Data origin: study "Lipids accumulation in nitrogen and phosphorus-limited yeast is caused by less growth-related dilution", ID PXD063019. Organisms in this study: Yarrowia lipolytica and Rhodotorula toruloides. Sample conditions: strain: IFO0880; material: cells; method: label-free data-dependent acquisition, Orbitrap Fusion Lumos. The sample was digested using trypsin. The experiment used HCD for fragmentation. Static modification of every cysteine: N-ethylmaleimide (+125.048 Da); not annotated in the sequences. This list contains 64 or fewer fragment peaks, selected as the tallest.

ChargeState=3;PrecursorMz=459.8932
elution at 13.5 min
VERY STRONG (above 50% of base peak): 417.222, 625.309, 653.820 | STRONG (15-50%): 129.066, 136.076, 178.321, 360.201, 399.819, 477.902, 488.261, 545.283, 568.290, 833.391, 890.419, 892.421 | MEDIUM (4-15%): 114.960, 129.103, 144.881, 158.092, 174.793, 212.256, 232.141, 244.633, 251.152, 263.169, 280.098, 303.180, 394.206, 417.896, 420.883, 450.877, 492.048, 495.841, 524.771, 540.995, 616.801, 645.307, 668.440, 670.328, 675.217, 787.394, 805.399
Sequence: AGNSRPSYGAGGAGR
How sure: near certain, 99%
PTMs: none
Precursor error: +2.4 ppm
Intensity explained: 74%
Cleavages seen: 12 of 14
Protein match: RNA helicase (FGENESH: predicted gene_2.433, A0A0K3C944)
Taxon: Rhodotorula toruloides
Observed mass: 1376.658 Da
Order not shown by the fragments: P6-S7, G14-R15
Assignments:
- 129.066: b_2
- 136.076: imm. Y
- 158.092: y_1-NH3
- 232.141: y_2
- 244.633: y_6(2+)
- 303.180: y_3
- 360.201: y_4
- 417.222: y_5
- 488.261: y_6
- 524.771: y_11(2+)
- 545.283: y_7
- 568.290: y_12(2+)
- 616.801: y_13-NH3(2+)
- 625.309: y_13(2+)
- 645.307: y_14-NH3(2+)
- 653.820: y_14(2+)
- 670.328: b_7
- 805.399: a_8
- 833.391: b_8
- 890.419: b_9
- 892.421: y_10